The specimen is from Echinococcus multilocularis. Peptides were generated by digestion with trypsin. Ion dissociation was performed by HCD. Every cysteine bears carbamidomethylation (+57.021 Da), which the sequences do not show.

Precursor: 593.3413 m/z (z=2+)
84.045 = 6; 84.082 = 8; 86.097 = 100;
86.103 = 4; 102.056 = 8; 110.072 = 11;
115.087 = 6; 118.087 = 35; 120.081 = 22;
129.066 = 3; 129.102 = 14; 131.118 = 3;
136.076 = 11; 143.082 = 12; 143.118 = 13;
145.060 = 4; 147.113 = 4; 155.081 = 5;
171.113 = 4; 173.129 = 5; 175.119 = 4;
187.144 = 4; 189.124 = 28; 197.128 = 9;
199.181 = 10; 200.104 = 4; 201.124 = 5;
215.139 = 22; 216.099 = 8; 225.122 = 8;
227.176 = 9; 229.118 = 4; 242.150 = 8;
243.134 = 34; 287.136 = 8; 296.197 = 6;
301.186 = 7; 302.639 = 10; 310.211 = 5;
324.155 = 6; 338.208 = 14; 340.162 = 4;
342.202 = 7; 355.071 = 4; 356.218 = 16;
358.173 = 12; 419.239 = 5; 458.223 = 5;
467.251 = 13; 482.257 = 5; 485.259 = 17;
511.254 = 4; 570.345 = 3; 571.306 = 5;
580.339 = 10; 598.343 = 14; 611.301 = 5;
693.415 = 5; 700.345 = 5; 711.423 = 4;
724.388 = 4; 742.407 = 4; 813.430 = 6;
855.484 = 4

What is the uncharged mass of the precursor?
M = (m/z − 1.00728) × 2 = 1184.668 Da.

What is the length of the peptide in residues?
Length: 12 residues.

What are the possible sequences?
* ELIEIISGAAAV (0.99)

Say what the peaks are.
y1 +V 118.09
y2 +A 189.12
b2 +EL 243.13
b3 +I 356.22
b4 +E 485.26
b5 +I 598.34
b6 +I 711.42
b8 +SG 855.48
y2-H2O 171.11
y3-H2O 242.15
b2-H2O 225.12
b3-H2O 338.21
b4-H2O 467.25
b5-H2O 580.34
b6-H2O 693.42
a1 102.06
a2 215.14
AA-CO internal 115.09
GA internal 129.07
AA internal 143.08
SG internal 145.06
IS-CO internal 173.13
LI-CO internal 199.18
GAA internal 200.10
IS internal 201.12
SGA internal 216.10
LI internal 227.18
SGAA internal 287.14
imm(E-H2O) 84.05
imm(L/I) 86.10

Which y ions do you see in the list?
y1 and y2.

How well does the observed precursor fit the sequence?
Compared with the calculated m/z (593.3399), the error amounts to +2.4 ppm.

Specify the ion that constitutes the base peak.
For m/z 86.097, the assignment is imm(L/I): the immonium ion of leucine or isoleucine.

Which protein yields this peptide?
ATP synthase subunit gamma, mitochondrial (EmuJ_000115600, A0A087VYT8), residues 284 to 295.